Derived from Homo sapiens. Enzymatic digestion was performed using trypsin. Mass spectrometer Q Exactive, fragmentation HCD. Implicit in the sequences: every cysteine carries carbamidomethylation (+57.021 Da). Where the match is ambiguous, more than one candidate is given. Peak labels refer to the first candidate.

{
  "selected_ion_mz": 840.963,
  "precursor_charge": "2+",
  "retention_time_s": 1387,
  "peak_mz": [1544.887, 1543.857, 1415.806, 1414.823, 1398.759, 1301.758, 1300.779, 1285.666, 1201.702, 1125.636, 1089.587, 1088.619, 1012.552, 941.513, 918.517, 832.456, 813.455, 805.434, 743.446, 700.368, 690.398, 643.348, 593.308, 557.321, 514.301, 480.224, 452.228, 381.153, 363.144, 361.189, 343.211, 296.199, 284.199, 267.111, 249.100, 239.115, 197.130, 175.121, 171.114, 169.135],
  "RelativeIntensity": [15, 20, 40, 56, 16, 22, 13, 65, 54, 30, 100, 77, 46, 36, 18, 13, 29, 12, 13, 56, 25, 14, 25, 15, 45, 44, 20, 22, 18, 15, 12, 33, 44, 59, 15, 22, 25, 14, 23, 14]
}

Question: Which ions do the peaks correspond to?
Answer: 1088.62 (y10); 267.11 (b2); 1414.82 (y13); 1201.70 (y11); 284.20 (IGL internal); 480.22 (b4); 593.31 (b5); 690.40 (y6); 171.11 (IG internal); 381.15 (b3); 239.12 (a2); 452.23 (a4); 1543.86 (y14); 918.52 (y8); 363.14 (b3-H2O); 249.10 (b2-H2O); 175.12 (y1); 1300.78 (y12); 832.46 (p-NH3^2); 805.43 (y7); 343.21 (y3)

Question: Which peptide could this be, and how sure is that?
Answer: HENVIGLLDVFTPAR
Estimated confidence: 99%